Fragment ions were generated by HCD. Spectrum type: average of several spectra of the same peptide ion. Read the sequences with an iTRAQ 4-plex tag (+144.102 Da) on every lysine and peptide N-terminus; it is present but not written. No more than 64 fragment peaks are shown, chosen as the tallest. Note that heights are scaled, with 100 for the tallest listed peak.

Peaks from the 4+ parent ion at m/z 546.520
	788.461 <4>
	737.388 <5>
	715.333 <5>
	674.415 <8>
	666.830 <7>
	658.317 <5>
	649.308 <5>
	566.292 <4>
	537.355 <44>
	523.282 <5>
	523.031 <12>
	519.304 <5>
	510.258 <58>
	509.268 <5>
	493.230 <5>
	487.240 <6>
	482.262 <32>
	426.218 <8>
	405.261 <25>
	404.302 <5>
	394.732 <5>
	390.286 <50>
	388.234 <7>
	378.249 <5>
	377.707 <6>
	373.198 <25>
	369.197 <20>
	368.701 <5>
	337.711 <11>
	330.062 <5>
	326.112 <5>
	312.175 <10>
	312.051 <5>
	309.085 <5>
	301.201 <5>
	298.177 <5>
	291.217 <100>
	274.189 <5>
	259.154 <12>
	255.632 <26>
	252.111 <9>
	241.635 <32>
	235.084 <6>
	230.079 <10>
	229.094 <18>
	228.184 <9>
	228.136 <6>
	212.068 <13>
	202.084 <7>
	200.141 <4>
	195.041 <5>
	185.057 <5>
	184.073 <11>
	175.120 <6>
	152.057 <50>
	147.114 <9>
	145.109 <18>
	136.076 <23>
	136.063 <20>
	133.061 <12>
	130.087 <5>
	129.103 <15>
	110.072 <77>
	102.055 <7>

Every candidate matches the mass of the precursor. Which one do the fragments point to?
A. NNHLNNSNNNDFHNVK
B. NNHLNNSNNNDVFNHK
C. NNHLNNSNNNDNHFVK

Answer: C

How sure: 0.99
What each peak is: y1 at 291.217, y2 at 390.286, y3 at 537.355, y4 at 674.415, y4++ at 337.711, y5 at 788.461, y5++ at 394.732, y7++ at 509.268, y8++ at 566.292, y10++ at 666.830, b1 at 259.154, b2 at 373.198, b3 at 510.258, b3++ at 255.632, b4++ at 312.175, b5 at 737.388, b5++ at 369.197, b6++ at 426.218, y1-NH3 at 274.189, y10-NH3++ at 658.317, y11-NH3++ at 715.333, b3-NH3 at 493.230, a3 at 482.262, int. NS-H2O at 184.073, int. LN-CO at 200.141, int. NS at 202.084, int. LN at 228.136, int. NN at 229.094, int. ND at 230.079, int. NH at 252.111, imm H at 110.072, tag ion at 145.109